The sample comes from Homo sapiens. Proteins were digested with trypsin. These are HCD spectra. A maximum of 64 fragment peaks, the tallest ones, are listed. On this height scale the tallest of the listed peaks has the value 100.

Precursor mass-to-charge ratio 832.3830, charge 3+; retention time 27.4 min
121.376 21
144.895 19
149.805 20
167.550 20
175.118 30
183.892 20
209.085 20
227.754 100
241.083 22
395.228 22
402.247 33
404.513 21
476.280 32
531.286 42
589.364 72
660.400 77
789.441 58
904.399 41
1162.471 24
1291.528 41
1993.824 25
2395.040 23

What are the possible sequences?
(tmtpro)-NGLAEGTEQEEEEEDEQVR (confidence 99%)

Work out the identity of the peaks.
- 175.118: y1
- 402.247: y3
- 476.280: b2
- 531.286: y4
- 589.364: b3
- 660.400: b4
- 789.441: b5
- 904.399: y7
- 1162.471: y9
- 1291.528: y10

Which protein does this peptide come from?
N-alpha-acetyltransferase 30 (NAA30, Q147X3), residues 167 to 185.